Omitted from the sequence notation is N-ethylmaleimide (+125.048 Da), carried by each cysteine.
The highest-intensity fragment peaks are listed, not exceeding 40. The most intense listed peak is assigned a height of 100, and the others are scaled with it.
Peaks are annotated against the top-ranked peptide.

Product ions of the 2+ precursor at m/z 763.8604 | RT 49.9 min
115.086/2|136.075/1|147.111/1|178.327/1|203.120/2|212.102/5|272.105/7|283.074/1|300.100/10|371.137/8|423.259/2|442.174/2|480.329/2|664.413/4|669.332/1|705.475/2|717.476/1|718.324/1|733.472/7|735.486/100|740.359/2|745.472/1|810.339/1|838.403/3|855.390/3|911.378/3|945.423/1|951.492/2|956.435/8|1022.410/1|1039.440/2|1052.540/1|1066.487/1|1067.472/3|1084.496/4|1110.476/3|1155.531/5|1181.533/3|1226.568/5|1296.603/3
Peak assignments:
838.403 → y7
951.492 → y8
1052.540 → y9
1296.603 → y11
203.120 → a2
136.075 → imm. Y
Peptide matches: {"MVDETLEQAYATR": "fairly high, 90%"}
Modifications: none
Formula: C64H103N17O24S
Calculated mass: 1525.7083 Da
Bond coverage: 4 of 12
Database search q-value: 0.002
Protein match: Golgi SNAP receptor complex member 1 (FGENESH: predicted gene_17.81, A0A0K3CRN2)
Protein positions: 153-165
Protein's organism: Rhodotorula toruloides
Order not shown by the fragments: M1-V2, D3-E4, E7-R13

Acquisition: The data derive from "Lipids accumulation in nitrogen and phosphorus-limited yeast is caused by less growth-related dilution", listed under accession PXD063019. The study's record names Yarrowia lipolytica and Rhodotorula toruloides. Sample conditions: strain: IFO0880; material: cells; method: label-free data-dependent acquisition, Orbitrap Fusion Lumos. The proteins underwent trypsin digestion. Fragmentation = HCD.